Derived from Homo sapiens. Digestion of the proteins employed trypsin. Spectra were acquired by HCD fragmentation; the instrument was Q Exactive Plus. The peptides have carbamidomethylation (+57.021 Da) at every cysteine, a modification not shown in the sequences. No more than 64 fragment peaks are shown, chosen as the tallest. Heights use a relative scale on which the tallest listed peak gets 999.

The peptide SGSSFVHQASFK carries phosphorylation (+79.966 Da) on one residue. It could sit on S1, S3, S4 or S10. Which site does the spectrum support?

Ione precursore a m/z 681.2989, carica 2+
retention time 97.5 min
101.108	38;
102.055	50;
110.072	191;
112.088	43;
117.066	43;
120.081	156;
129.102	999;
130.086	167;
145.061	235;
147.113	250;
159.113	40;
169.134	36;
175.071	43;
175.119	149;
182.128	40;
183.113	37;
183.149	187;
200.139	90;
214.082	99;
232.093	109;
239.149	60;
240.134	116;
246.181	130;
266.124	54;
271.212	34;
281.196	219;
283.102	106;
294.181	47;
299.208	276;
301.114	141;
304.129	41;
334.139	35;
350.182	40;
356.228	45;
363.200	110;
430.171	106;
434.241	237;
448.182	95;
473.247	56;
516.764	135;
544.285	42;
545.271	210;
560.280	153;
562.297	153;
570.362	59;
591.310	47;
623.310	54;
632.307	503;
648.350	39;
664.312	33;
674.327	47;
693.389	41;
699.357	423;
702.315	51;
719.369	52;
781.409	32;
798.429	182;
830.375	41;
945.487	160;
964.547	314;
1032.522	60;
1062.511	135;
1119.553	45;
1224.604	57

The modification lies on S10, hence SGSSFVHQAS[Phospho]FK. The fragment evidence, b(7) at 702.315 and b(8) at 830.375, agrees with S10 but not with S4. Take b(3) at 232.093, b(7) at 702.315 and b(8) at 830.375: this evidence fits S10 and not S3. The ion evidence from b(2) at 145.061, b(3) at 232.093 and b(7) at 702.315 matches a modified S10 and not a modification on S1.

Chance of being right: 99%
Matched peaks:
  147.113 y(1)
  294.181 y(2)
  145.061 b(2)
  232.093 b(3)
  702.315 b(7)
  830.375 b(8)
  129.102 y(1)-H2O
  130.086 y(1)-NH3
  363.200 y(3)-H3PO4
  434.241 y(4)-H3PO4
  562.297 y(5)-H3PO4
  699.357 y(6)-H3PO4
  350.182 y(6)-H3PO4^2
  798.429 y(7)-H3PO4
  945.487 y(8)-H3PO4
  473.247 y(8)-H3PO4^2
  1032.522 y(9)-H3PO4
  516.764 y(9)-H3PO4^2
  1119.553 y(10)-H3PO4
  560.280 y(10)-H3PO4^2
  214.082 b(3)-H2O
  301.114 b(4)-H2O
  448.182 b(5)-H2O
  117.066 a(2)
  674.327 a(7)
  632.307 precursor-H3PO4^2
  175.071 internal SS
  266.124 internal HQ
  101.108 imm. K
  110.072 imm. H
  120.081 imm. F